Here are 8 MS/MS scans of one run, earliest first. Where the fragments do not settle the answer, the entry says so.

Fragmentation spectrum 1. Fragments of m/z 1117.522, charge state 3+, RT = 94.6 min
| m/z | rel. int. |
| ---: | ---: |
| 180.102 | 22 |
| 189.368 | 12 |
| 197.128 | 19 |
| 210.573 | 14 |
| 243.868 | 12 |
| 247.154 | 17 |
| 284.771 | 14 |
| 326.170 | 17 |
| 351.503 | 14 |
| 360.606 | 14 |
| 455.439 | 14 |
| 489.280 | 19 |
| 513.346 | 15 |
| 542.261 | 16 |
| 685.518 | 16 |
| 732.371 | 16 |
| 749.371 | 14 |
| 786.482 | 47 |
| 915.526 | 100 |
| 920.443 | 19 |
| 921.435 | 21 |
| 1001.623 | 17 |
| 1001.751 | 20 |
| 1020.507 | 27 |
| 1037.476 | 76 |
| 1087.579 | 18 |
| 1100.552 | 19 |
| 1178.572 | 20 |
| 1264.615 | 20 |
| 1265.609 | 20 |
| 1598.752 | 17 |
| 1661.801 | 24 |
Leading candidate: LM[+15.9949]SYDEPEREAPSPAPVEASSAVSTEN[+0.9840]GSGIR
ID confidence: possible, 50%
Next best: LM[+15.9949]SYDEPEREAPSPAPVEASSAVSTENGSGIR selected as M+1 (unlikely, 5%); none of these (possible, 45%)
The 1 Da shift has two readings: isotope or deamidation.
Measured neutral mass: 3349.544 Da
Fragment matches under the best match: b2-64 (197.128) | y5 (489.280) | y9 (921.435) | y10 (1020.507) | y12 (1178.572) | y13 (1265.609) | y17 (1661.801)

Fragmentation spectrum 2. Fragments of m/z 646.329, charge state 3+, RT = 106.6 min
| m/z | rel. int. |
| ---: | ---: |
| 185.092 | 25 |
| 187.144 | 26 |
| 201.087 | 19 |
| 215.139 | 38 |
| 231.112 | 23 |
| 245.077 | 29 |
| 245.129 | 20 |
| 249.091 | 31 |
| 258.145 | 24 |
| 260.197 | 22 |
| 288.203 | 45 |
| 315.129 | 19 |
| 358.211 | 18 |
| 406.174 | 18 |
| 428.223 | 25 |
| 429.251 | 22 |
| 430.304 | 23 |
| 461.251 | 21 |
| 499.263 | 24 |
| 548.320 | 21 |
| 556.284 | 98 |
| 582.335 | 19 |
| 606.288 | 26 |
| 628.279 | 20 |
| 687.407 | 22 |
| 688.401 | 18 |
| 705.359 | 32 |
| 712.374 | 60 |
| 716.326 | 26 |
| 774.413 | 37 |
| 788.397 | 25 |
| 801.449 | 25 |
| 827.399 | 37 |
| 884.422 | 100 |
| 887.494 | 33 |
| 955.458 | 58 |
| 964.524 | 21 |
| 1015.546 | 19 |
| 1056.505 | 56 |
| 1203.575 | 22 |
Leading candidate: KENYAVTEAENGAEGLIK selected as M+1
ID confidence: probable, 90%
Next best: n/a
Monoisotopic mass: 1934.9585 Da; Source protein: Response regulator (CT2061, H2VFJ0); Measured neutral mass: 1935.965 Da (M+1 peak)
Fragment matches: y3(2+) (187.144) | b2 (258.145) | y2 (260.197) | y4 (430.304) | b5 (606.288) | y7 (687.407) | b6 (705.359) | b7-18 (788.397) | y8 (801.449)

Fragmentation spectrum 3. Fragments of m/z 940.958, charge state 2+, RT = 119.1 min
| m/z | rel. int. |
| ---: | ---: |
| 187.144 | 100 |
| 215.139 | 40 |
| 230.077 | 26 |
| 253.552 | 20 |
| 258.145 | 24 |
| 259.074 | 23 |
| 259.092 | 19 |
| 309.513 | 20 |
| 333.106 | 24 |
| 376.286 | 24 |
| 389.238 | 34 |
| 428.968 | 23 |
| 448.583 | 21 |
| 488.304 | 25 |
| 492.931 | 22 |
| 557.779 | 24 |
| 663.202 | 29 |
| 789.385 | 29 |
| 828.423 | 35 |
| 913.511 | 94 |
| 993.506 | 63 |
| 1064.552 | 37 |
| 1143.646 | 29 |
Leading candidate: TINDDGTVAGGPMYVLEK selected as M+1
ID confidence: probable, 90%
Next best: n/a
Monoisotopic mass: 1878.9033 Da; Source protein: Sodium:alanine symporter family protein (CT0822, Q8KE68); Measured neutral mass: 1879.901 Da (M+1 peak)
Fragment matches: a2 (187.144) | b2 (215.139) | ND internal (230.077) | y2-18 (258.145) | y3 (389.238) | y4 (488.304) | y9 (993.506) | y10 (1064.552)

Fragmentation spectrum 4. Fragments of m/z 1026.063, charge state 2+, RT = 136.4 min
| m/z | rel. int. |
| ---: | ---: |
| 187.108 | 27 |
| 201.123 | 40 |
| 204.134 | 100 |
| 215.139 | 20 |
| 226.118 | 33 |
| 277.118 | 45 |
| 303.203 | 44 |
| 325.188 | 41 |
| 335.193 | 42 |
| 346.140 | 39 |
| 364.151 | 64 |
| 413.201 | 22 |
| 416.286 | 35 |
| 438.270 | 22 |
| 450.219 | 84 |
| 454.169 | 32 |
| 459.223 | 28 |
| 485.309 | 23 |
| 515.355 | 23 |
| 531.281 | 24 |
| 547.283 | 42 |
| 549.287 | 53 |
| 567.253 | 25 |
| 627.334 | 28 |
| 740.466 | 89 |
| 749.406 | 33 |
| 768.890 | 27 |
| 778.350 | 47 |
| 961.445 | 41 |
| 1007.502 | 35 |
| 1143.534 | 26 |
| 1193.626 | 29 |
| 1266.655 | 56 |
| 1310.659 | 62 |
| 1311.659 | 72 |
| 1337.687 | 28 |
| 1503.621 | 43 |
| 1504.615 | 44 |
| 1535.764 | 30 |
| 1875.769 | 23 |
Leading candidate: VTLSETLLHSNDPGAVLVGK selected as M+1
ID confidence: probable, 90%
Next best: n/a
Monoisotopic mass: 2049.1106 Da; Source protein: LipD protein, putative (CT2049, Q8KAV2); Measured neutral mass: 2050.111 Da (M+1 peak)
Fragment matches: y2-17 (187.108) | b2 (201.123) | y2 (204.134) | PGA internal (226.118) | y3 (303.203) | PGAV internal (325.188) | y4 (416.286) | PGAVL internal (438.270) | HSND internal (454.169) | y5 (515.355) | y8 (740.466) | y12 (1193.626) | b12 (1310.659) | b12+i (1311.659) | b15 (1535.764)

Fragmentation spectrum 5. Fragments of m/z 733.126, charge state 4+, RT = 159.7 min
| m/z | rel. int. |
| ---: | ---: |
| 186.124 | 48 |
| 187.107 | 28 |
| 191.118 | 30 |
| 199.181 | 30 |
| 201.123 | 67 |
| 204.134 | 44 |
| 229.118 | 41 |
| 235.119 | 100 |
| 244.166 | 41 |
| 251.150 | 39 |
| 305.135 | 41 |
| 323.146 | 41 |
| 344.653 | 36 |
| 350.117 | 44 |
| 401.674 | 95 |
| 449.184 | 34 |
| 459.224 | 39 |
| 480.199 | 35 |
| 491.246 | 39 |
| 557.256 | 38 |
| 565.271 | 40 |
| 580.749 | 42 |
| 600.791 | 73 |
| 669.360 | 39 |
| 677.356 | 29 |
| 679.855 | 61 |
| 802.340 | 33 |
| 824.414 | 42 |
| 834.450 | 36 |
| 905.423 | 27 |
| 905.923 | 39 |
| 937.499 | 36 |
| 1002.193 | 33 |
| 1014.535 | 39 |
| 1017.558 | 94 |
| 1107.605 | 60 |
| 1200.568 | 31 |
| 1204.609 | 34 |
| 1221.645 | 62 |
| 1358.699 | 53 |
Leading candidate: NAHPHMNVSGDIALIHNGIIENYSALK selected as M+1
ID confidence: probable, 90%
Next best: n/a
Monoisotopic mass: 2927.4712 Da; Source protein: Glutamine--fructose-6-phosphate aminotransferase [isomerizing] (glmS, Q8KG38); Measured neutral mass: 2928.475 Da (M+1 peak)
Fragment matches: VS internal (187.107) | y4-17(2+) (201.123) | DI internal (229.118) | HP internal (235.119) | IH internal (251.150) | b3-18 (305.135) | b3 (323.146) | b6(2+) (344.653) | b7(2+) (401.674) | PHMN internal (480.199) | b5 (557.256) | b11(2+) (580.749) | y6-18 (677.356) | y12(2+) (679.855) | b7 (802.340) | y7 (824.414) | y8 (937.499) | y19(2+) (1014.535) | y10 (1107.605) | y11-17 (1204.609) | y11 (1221.645) | y12 (1358.699)

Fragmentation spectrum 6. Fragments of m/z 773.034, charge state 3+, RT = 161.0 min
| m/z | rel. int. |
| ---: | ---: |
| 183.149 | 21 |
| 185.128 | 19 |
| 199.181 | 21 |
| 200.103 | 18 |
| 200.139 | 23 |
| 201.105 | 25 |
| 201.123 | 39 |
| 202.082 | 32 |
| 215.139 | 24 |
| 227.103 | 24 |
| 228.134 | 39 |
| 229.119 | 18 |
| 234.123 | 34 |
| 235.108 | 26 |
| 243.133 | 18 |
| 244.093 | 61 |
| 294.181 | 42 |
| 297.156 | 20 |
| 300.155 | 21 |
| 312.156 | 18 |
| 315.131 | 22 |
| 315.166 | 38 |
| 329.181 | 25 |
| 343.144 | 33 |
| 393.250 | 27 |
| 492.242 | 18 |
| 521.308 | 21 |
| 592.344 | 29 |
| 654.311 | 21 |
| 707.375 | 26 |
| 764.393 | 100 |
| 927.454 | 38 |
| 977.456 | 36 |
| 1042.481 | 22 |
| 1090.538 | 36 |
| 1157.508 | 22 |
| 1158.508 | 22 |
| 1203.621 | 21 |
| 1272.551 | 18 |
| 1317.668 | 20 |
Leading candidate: GADISNILNFNDDYGDAQVFK selected as M+1
ID confidence: probable, 95%
Next best: n/a
Monoisotopic mass: 2315.0706 Da; Source protein: DNA 3'-5' helicase (uvrD, Q8KFI3); Measured neutral mass: 2316.080 Da (M+1 peak)
Fragment matches: b3 (244.093) | y2 (294.181) | ISN-18 internal (297.156) | ADI internal (300.155) | DAQ internal (315.131) | ISN internal (315.166) | y3 (393.250) | y4 (521.308) | y5 (592.344) | b7-17 (654.311) | y6 (707.375) | y7 (764.393) | y8 (927.454) | y9 (1042.481) | y10 (1157.508) | y10+i (1158.508)

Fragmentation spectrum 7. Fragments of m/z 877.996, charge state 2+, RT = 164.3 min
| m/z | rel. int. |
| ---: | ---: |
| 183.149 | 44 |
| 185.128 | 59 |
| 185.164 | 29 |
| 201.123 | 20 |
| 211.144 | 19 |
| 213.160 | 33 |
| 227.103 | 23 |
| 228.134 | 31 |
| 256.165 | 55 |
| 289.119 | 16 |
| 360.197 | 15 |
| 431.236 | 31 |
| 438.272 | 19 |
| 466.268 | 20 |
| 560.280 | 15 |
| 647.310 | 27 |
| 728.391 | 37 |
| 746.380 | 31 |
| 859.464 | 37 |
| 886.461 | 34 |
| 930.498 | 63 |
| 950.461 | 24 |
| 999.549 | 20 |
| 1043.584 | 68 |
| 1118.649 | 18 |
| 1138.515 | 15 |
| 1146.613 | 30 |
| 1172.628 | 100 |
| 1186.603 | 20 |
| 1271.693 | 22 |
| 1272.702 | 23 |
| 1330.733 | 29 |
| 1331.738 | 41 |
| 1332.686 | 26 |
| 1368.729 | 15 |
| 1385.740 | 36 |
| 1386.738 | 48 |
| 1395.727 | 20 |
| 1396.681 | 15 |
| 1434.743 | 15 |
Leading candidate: IAALNVELALVSEAANR selected as M+1
ID confidence: confident, 99%
Next best: n/a
Monoisotopic mass: 1752.9734 Da; Source protein: DNA helicase, putative (CT1622, Q8KC08); Measured neutral mass: 1753.977 Da (M+1 peak)
Fragment matches: b2 (185.128) | LV-28 internal (185.164) | LV internal (213.160) | LN internal (228.134) | b3 (256.165) | y3 (360.197) | y4 (431.236) | b5-17 (466.268) | y5 (560.280) | y6 (647.310) | y7 (746.380) | y8 (859.464) | y9 (930.498) | y10 (1043.584) | y11 (1172.628) | y12 (1271.693) | y12+i (1272.702) | y13 (1385.740) | y13+i (1386.738)

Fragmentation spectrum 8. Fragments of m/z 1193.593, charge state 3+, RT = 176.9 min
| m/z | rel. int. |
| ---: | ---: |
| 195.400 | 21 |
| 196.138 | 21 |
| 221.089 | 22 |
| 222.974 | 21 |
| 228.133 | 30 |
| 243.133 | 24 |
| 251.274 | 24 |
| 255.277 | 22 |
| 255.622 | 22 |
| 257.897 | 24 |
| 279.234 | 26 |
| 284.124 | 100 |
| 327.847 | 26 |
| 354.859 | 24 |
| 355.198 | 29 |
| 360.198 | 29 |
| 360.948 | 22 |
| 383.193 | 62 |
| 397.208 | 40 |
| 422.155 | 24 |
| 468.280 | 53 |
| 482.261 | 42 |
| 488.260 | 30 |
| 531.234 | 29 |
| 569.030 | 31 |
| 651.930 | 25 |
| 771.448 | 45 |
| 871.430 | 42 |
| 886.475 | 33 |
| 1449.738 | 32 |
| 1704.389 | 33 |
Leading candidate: LPADVVQLEYELEYGTDKIEM[+15.9949]HTDALVQGQR selected as M+2
ID confidence: possible, 60%
Next best: none of these (possible, 40%)
Measured neutral mass: 3577.757 Da (M+2 peak)
Fragment matches: y3 (360.198) | b4 (397.208) | y4 (488.260) | y7 (771.448) | y8 (886.475) | y13-64 (1449.738)

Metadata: The sample material stems from Chlorobaculum tepidum TLS. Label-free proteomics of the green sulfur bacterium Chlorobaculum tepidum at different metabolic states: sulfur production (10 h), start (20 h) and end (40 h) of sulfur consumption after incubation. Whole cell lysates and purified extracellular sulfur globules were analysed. Recorded for this sample: material: whole cell lysate; time: 20 hours post incubation. The enzyme used for digestion was trypsin. The method of fragmentation was HCD.